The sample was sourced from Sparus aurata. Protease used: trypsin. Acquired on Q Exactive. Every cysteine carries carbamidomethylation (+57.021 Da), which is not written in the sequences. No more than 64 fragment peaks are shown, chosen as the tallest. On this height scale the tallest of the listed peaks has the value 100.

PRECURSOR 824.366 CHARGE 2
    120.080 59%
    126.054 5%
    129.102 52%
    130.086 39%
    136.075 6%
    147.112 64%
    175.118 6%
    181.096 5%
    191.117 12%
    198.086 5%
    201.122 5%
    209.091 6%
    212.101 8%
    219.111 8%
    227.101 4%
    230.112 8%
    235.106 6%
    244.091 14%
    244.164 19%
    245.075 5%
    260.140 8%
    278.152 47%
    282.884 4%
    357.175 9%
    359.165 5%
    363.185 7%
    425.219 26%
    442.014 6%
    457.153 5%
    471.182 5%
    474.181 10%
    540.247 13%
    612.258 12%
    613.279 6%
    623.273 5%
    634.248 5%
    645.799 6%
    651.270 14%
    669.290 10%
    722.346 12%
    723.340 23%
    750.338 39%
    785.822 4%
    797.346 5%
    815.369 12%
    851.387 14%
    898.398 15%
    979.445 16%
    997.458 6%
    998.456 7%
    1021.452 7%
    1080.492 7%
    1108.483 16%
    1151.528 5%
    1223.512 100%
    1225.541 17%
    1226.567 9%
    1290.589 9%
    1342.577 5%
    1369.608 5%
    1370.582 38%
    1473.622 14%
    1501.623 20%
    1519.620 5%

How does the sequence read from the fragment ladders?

Precursor neutral mass is 1646.717 Da (m/z 824.366, charge state 2+).

y series | from C-terminus | start H2O + H+ (19.018):
y1 147.112: +128.094 = K
y2 278.152: +131.040 = M
y3 425.219: +147.067 = F
y4 540.247: +115.028 = D
y5 669.290: +129.043 = E
y6 797.346: +128.056 = Q
y7 898.398: +101.052 = T
y8 997.458: +99.060 = V
Intact peptide (MH+) less the final y ion: 650.27 = an open gap

b series, reading in from the N-terminus, initial value a proton (1.007):
b? 359.165: +358.158 = an open gap
b? 651.270: +292.105 = possibly E + Y
b? 750.338: +99.068 = V
b? 851.387: +101.049 = T
b? 979.445: +128.058 = Q
b? 1108.483: +129.038 = E
b? 1223.512: +115.029 = D
b? 1370.582: +147.070 = F
b? 1501.623: +131.041 = M
Subtract the last b ion from the whole peptide (MH+, less water): 128.09 = K

The steps fix {358.158}{292.105}VTQEDFMK, where a mass stands for residues that they leave open.

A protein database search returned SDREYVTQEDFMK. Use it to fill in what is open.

- SDR: calculated 358.160, observed 358.158
- EY: calculated 292.106, observed 292.105
Whole peptide: calculated 1646.725 Da, measured 1646.717.

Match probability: 0.99
Peak identities:
m/z 147.112: y1
m/z 278.152: y2
m/z 425.219: y3
m/z 540.247: y4
m/z 669.290: y5
m/z 797.346: y6
m/z 898.398: y7
m/z 997.458: y8
m/z 723.340: y11++
m/z 359.165: b3
m/z 651.270: b5
m/z 750.338: b6
m/z 851.387: b7
m/z 979.445: b8
m/z 1108.483: b9
m/z 1223.512: b10
m/z 612.258: b10++
m/z 1370.582: b11
m/z 1501.623: b12
m/z 129.102: y1-H2O
m/z 130.086: y1-NH3
m/z 260.140: y2-H2O
m/z 471.182: b4-NH3
m/z 634.248: b5-NH3
m/z 623.273: a5
m/z 722.346: a6
m/z 1080.492: a9
m/z 1342.577: a11
m/z 1473.622: a12
m/z 815.369: prec-H2O++
m/z 201.122: VT internal
m/z 212.101: TQ-H2O internal
m/z 230.112: TQ internal
m/z 245.075: ED internal
m/z 474.181: TQED internal
m/z 120.080: F immonium
m/z 136.075: Y immonium
m/z 998.456: y8 iso1